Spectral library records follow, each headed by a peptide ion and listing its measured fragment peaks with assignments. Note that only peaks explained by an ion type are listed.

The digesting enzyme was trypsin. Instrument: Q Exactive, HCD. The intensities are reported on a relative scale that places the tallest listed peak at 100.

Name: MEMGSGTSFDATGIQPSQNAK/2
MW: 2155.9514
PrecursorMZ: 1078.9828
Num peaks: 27
216.10 19 int SQ
226.12 12 int QP
261.09 14 b2
313.15 5 int QPS
332.19 9 y3
427.19 13 int PSQN
547.29 5 y5
627.31 6 y6-17
644.34 100 y6
723.34 12 y14-18^2
754.39 9 y7-18
755.37 24 y7-17
772.39 20 y7
885.48 7 y8
942.50 26 y9
948.94 7 y19^2
1013.48 8 y20^2
1043.55 24 y10
1069.99 6 precursor-18^2
1114.59 15 y11
1229.61 21 y12
1376.68 16 y13
1463.71 20 y14
1513.64 7 b15
1564.75 6 y15
1621.79 11 y16
1765.82 6 y18
Confidence: 99%